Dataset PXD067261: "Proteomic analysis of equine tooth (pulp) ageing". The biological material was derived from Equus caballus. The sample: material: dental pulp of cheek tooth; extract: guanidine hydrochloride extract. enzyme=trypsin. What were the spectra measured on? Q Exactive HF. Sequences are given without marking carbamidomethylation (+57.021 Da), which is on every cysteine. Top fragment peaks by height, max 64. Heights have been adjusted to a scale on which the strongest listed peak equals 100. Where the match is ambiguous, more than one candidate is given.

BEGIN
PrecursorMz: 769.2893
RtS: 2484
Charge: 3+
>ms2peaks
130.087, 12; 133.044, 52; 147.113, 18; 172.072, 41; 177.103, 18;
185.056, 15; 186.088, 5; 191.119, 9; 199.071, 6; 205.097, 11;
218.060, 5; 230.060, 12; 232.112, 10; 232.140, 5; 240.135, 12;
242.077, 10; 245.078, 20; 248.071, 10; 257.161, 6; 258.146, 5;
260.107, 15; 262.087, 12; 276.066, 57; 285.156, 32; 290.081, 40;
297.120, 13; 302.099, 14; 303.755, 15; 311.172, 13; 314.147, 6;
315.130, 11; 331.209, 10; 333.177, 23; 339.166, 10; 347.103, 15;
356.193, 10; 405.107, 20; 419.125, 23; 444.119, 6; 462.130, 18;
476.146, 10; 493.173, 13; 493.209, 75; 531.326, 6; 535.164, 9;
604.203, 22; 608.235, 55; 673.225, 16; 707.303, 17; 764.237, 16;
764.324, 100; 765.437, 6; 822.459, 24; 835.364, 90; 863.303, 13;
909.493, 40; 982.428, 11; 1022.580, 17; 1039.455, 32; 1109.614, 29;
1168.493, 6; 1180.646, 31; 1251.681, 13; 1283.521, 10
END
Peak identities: 147.113 [y1 +K]; 333.177 [y3 +GE]; 493.209 [y4 +C]; 608.235 [y5 +D]; 707.303 [y6 +V]; 764.324 [y7 +G]; 835.364 [y8 +A]; 982.428 [y9 +F]; 1039.455 [y10 +G]; 1168.493 [y11 +E]; 1283.521 [y12 +D]; 290.081 [b2 +CE]; 419.125 [b3 +E]; 476.146 [b4 +G]; 604.203 [b5 +Q]; 764.237 [b6 +C]; 863.303 [b7 +V]; 130.087 [y1-NH3]; 258.146 [y2-H2O]; 133.044 [a1]; 262.087 [a2]; 177.103 [int. GF-CO]; 186.088 [int. GQ]; 205.097 [int. GF]; 218.060 [int. CG]; 232.112 [int. CV-CO]; 245.078 [int. DE]; 248.071 [int. CD-CO]; 260.107 [int. CV]; 276.066 [int. CD]; 297.120 [int. EGQ-H2O]; 302.099 [int. DEG]; 315.130 [int. EGQ]; 347.103 [int. CGE]; 405.107 [int. CDE]; 462.130 [int. CDEG]; 535.164 [int. CVCD]
Assignment: CEEGQCVCDEGFAGVDCGEK - almost certain, 99%
Modified residues: only the fixed ones; Elemental formula: C89H136N26O38S4; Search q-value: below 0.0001; Residues the ladder does not order: C1-E2, G18-E19
Likely co-fragmented peptide: GNLAASLSGPHSIVGR, charge 2, m/z 768.42; its peaks: 172.072 [b2]; 232.140 [y2]; 285.156 [b3]; 331.209 [y3]; 356.193 [b4]; 531.326 [y5]; 765.437 [y7]; 822.459 [y8]; 909.493 [y9]; 1022.580 [y10]; 1109.614 [y11]; 1180.646 [y12]; 1251.681 [y13]